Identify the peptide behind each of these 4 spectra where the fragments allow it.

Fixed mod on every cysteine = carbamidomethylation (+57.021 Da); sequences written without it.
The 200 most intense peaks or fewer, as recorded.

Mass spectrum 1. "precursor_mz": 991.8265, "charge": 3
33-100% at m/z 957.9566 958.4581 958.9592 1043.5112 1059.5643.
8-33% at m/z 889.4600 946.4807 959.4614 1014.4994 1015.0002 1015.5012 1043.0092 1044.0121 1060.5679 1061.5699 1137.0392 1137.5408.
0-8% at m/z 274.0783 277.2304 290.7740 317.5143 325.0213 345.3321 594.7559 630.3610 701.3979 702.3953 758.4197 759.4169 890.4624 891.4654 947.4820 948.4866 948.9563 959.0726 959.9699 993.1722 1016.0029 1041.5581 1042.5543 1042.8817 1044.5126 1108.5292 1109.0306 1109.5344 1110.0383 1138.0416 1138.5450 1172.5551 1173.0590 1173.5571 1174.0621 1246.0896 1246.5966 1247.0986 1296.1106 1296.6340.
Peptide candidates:
  ALQAVFAGMGLPPITDEEVEAATYAHGSK, probability 0.90
Chemical formula: C132H205N33O43S
Monoisotopic mass: 2972.4590 Da
Intensity explained: 98%
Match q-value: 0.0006
Ions assigned:
- 630.3610: b6
- 701.3979: b7
- 702.3953: b7 iso1
- 758.4197: b8
- 759.4169: b8 iso1
- 889.4600: b9
- 890.4624: b9 iso1
- 891.4654: b9 iso2
- 946.4807: b10
- 947.4820: b10 iso1
- 948.4866: b10 iso2
- 948.9563: y18-H2O++
- 957.9566: y18++
- 958.4581: y18++ iso1
- 958.9592: y18++ iso2
- 959.4614: y18++ iso3
- 1014.4994: y19++
- 1015.0002: y19++ iso1
- 1015.5012: y19++ iso2
- 1016.0029: y19++ iso3
- 1041.5581: b11-H2O
- 1042.5543: b11-H2O iso1
- 1043.0092: y20++
- 1043.5112: y20++ iso1
- 1044.0121: y20++ iso2
- 1044.5126: y20++ iso3
- 1059.5643: b11
- 1060.5679: b11 iso1
- 1061.5699: b11 iso2
- 1108.5292: y21++
- 1109.0306: y21++ iso1
- 1109.5344: y21++ iso2
- 1110.0383: y21++ iso3
- 1137.0392: y22++
- 1137.5408: y22++ iso1
- 1138.0416: y22++ iso2
- 1138.5450: y22++ iso3
- 1172.5551: y23++
- 1173.0590: y23++ iso1
- 1173.5571: y23++ iso2
- 1174.0621: y23++ iso3
- 1246.0896: y24++
- 1246.5966: y24++ iso1
- 1247.0986: y24++ iso2

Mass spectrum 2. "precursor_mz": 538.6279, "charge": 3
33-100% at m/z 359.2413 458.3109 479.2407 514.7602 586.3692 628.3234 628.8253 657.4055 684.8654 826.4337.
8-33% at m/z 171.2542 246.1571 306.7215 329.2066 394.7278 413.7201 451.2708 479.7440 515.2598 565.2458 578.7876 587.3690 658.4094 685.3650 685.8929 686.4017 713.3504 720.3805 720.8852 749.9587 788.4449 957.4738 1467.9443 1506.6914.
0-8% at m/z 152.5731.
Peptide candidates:
  DVPLVTGGSGLAMGLAR, probability 0.60
Ions assigned:
- 246.1571: y2
- 359.2413: y3
- 394.7278: y8++
- 788.4449: y8
- 826.4337: b9

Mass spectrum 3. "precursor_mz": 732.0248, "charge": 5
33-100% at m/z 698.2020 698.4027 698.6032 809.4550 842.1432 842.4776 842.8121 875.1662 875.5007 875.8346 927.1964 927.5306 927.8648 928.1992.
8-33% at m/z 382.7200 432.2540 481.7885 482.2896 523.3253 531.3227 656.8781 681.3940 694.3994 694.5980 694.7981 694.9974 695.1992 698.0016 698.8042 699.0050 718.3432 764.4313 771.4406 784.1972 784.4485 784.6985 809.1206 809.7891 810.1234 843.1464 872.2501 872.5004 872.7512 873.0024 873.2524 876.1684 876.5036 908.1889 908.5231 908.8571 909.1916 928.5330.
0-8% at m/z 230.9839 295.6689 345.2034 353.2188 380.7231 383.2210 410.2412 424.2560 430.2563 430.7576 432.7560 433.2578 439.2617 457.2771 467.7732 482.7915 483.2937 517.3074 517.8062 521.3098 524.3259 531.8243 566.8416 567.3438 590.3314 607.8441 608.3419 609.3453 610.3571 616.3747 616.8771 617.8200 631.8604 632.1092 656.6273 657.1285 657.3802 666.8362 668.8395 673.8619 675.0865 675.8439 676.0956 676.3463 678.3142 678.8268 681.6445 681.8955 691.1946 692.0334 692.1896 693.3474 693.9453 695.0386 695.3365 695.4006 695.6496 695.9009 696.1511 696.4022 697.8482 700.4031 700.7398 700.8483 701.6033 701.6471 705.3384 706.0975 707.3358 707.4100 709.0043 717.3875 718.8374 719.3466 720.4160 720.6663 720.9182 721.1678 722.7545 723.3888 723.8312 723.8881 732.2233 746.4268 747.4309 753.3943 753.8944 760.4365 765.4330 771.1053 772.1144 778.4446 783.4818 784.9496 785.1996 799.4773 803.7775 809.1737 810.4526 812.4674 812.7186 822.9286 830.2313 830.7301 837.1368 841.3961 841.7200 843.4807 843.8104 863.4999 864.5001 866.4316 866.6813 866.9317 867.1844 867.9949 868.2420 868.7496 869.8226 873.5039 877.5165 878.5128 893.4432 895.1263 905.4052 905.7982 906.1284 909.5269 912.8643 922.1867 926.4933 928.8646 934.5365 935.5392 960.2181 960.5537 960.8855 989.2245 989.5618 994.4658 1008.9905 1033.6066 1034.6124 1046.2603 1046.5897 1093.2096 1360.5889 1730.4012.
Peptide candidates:
  VAPAALPASVGVVVNNVQTVLNIARAVEQRFPVTR, probability 0.90
Chemical formula: C163H275N49O46
Monoisotopic mass: 3655.0686 Da
Intensity explained: 59%
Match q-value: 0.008
Ions assigned:
- 353.2188: PAAL internal
- 410.2412: b5
- 521.3098: PAALPA internal
- 523.3253: b6
- 524.3259: b6 iso1
- 698.0016: y33^5
- 698.2020: y33^5 iso1
- 698.4027: y33^5 iso2
- 698.6032: y33^5 iso3
- 760.4365: b9-H2O
- 771.1053: y20+++
- 771.4406: y20+++ iso1
- 778.4446: b9
- 809.1206: y21+++
- 809.4550: y21+++ iso1
- 809.7891: y21+++ iso2
- 810.1234: y21+++ iso3
- 842.1432: y22+++
- 842.4776: y22+++ iso1
- 842.8121: y22+++ iso2
- 843.1464: y22+++ iso3
- 875.1662: y23+++
- 875.5007: y23+++ iso1
- 875.8346: y23+++ iso2
- 876.1684: y23+++ iso3
- 908.1889: y24+++
- 908.5231: y24+++ iso1
- 908.8571: y24+++ iso2
- 909.1916: y24+++ iso3
- 927.1964: y25+++
- 927.5306: y25+++ iso1
- 927.8648: y25+++ iso2
- 928.1992: y25+++ iso3
- 934.5365: b11
- 935.5392: b11 iso1
- 960.2181: y26+++
- 960.5537: y26+++ iso1
- 960.8855: y26+++ iso2
- 989.2245: y27+++
- 989.5618: y27+++ iso1
- 1033.6066: b12
- 1034.6124: b12 iso1

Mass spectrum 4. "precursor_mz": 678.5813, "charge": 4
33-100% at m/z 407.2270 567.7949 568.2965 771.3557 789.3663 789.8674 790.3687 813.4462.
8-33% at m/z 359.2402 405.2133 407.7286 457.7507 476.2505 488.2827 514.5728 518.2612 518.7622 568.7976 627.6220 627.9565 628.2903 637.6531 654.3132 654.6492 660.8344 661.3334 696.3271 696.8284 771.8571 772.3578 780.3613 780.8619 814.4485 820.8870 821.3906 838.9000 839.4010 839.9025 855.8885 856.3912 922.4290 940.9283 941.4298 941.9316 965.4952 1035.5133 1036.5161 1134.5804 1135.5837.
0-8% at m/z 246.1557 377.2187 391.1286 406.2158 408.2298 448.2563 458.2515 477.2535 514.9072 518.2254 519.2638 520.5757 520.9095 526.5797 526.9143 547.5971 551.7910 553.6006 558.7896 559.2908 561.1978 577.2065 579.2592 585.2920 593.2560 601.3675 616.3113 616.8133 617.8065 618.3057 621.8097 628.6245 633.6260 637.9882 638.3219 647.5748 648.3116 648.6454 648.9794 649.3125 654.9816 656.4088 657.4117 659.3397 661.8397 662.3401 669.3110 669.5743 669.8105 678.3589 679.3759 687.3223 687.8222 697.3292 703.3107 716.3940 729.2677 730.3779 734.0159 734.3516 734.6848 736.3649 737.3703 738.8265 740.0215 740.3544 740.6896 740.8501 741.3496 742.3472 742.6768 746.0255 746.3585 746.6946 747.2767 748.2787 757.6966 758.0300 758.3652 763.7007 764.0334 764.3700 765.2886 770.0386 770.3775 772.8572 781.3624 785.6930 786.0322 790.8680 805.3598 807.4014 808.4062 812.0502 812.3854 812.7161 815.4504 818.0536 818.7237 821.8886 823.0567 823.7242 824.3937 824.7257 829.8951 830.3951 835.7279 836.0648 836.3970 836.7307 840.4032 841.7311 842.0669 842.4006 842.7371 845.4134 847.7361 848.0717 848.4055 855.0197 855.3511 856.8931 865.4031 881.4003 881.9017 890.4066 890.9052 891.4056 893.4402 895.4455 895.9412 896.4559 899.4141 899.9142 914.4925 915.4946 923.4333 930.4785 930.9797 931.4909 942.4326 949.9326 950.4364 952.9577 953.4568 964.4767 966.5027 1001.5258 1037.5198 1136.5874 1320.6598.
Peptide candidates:
  GLAYAPYADLVWCETSTPDLELAR, probability 0.99
Chemical formula: C122H183N29O39S
Monoisotopic mass: 2710.2949 Da
Intensity explained: 51%
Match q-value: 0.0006
Ions assigned:
- 246.1557: y2
- 359.2402: y3
- 377.2187: a4
- 391.1286: CET internal
- 405.2133: b4
- 406.2158: b4 iso1
- 407.2270: y7++
- 407.7286: y7++ iso1
- 408.2298: y7++ iso2
- 448.2563: a5
- 457.7507: y8++
- 458.2515: y8++ iso1
- 476.2505: b5
- 477.2535: b5 iso1
- 488.2827: y4
- 551.7910: y10++
- 568.2965: PDLEL internal
- 577.2065: WCET internal
- 601.3675: y5
- 616.3113: y11++
- 616.8133: y11++ iso1
- 659.3397: PYADLV internal
- 687.3223: y12-H2O++
- 687.8222: y12-H2O++ iso1
- 696.3271: y12++
- 696.8284: y12++ iso1
- 697.3292: y12++ iso2
- 716.3940: y6
- 736.3649: b7
- 737.3703: b7 iso1
- 780.3613: y13-H2O++
- 780.8619: y13-H2O++ iso1
- 781.3624: y13-H2O++ iso2
- 789.3663: y13++
- 789.8674: y13++ iso1
- 790.3687: y13++ iso2
- 790.8680: y13++ iso3
- 807.4014: b8
- 808.4062: b8 iso1
- 813.4462: y7
- 814.4485: y7 iso1
- 815.4504: y7 iso2
- 829.8951: y14-H2O++
- 830.3951: y14-H2O++ iso1
- 838.9000: y14++
- 839.4010: y14++ iso1
- 839.9025: y14++ iso2
- 840.4032: y14++ iso3
- 895.4455: y15++
- 895.9412: y15++ iso1
- 914.4925: y8
- 915.4946: y8 iso1
- 922.4290: b9
- 923.4333: b9 iso1
- 952.9577: y16++
- 953.4568: y16++ iso1
- 1001.5258: y9
- 1035.5133: b10
- 1036.5161: b10 iso1
- 1037.5198: b10 iso2
- 1134.5804: b11
- 1135.5837: b11 iso1
- 1136.5874: b11 iso2
- 1320.6598: b12

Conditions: The biological material was derived from Salmonella enterica subsp. enterica serovar Typhimurium str. LT2. Enzymatic digestion was performed using trypsin. Instrument: Orbitrap Fusion Lumos, CID.